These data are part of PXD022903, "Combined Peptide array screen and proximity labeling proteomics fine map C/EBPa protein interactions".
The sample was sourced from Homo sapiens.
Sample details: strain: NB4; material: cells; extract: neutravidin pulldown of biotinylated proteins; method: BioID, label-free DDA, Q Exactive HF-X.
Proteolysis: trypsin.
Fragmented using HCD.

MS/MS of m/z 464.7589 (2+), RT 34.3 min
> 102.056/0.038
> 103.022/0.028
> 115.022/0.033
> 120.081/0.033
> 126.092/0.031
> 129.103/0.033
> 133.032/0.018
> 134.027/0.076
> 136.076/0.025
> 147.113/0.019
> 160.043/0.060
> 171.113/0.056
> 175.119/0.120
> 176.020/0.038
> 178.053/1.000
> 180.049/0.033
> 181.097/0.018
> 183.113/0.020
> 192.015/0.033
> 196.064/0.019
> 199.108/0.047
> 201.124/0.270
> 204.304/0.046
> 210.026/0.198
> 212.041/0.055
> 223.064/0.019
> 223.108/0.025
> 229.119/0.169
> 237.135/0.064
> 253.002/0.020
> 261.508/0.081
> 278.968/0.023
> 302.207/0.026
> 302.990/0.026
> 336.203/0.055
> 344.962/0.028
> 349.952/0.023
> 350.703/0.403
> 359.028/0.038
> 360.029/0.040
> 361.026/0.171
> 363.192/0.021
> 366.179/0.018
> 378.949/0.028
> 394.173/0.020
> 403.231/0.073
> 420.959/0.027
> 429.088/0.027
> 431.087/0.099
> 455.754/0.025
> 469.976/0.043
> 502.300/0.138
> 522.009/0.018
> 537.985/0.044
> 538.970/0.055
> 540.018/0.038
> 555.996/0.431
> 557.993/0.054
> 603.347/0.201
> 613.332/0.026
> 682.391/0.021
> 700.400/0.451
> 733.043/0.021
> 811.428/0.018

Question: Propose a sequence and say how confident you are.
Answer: VEPTVLDR (confidence 99%)

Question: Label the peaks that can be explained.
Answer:
* 175.12 = y1
* 403.23 = y3
* 502.30 = y4
* 603.35 = y5
* 700.40 = y6
* 350.70 = y6²⁺
* 229.12 = b2
* 682.39 = y6-H2O
* 811.43 = y7-H2O
* 201.12 = a2
* 455.75 = p-H2O²⁺
* 102.06 = Imm-E